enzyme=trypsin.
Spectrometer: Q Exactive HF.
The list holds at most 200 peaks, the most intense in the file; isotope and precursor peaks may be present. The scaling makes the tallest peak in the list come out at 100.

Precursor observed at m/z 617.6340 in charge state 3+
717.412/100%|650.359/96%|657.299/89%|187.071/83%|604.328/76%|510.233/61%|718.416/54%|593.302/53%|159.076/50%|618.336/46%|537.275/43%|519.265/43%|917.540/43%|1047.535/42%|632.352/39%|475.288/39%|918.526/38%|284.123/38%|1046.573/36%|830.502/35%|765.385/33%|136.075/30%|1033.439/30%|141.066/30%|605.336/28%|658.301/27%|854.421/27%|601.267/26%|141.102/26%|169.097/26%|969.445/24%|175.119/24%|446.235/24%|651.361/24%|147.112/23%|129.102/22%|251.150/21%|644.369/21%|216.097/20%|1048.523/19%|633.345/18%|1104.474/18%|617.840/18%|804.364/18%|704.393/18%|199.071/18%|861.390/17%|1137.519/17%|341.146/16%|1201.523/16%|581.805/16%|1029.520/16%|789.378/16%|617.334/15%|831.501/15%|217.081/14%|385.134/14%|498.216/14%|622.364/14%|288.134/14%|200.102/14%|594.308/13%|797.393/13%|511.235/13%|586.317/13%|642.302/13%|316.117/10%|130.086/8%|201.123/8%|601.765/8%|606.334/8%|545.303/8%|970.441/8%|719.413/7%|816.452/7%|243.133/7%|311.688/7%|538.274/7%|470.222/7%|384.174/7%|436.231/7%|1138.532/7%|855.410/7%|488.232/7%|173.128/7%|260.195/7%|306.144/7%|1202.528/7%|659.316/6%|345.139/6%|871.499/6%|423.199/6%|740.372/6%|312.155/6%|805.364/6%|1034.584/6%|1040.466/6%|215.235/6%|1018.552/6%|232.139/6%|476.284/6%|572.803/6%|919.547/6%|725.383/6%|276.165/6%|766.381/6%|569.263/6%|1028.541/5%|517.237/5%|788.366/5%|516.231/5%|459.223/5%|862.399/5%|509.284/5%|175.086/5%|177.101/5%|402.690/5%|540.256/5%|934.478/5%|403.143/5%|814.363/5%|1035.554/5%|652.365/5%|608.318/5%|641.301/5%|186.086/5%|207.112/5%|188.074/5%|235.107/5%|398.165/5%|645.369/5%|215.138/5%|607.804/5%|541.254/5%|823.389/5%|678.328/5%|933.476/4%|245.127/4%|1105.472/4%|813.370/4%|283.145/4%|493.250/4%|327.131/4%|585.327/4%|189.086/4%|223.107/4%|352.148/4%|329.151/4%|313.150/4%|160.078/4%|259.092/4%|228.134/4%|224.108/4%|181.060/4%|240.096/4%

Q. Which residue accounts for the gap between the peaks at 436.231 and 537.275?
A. Delta = 101.044; match: threonine (T) (residue mass 101.048).

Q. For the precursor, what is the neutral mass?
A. In daltons, 1849.880, from (m/z − 1.00728) × 3.

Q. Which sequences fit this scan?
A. IHGQTIPADGGFFSM[Oxidation]TR [99%]

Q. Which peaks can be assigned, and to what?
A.
  175.119 y1
  276.165 y2
  423.199 y3
  510.233 y4
  657.299 y5
  329.151 y5^2+
  804.364 y6
  402.690 y6^2+
  861.390 y7
  1033.439 y9
  1104.474 y10
  1201.523 y11
  601.267 y11^2+
  251.150 b2
  436.231 b4
  537.275 b5
  650.359 b6
  933.476 b9
  1047.535 b11
  788.366 b15^2+
  446.235 y4-CH4SO
  593.302 y5-CH4SO
  740.372 y6-CH4SO
  797.393 y7-CH4SO
  969.445 y9-CH4SO
  519.265 b5-H2O
  632.352 b6-H2O
  633.345 b6-NH3
  1029.520 b11-H2O
  509.284 a5
  622.364 a6
  284.123 int(PAD)
  341.146 int(PADG)
  398.165 int(PADGG)
  511.235 y4 13C
  538.274 b5 13C
  594.308 y5-CH4SO 13C
  601.765 y11^2+ 13C
  651.361 b6 13C
  652.365 b6 13C2
  658.301 y5 13C
  805.364 y6 13C
  862.399 y7 13C
  934.478 b9 13C
  970.441 y9-CH4SO 13C
  1105.472 y10 13C
  1202.528 y11 13C
Probable co-eluting peptide: GEESLLESQIK [z=2] - y1 147.112, b2 187.071, y2 260.195, b4 403.143, y4 475.288, b5 516.231, y5 604.328, y6 717.412, y7 830.502, y9 1046.573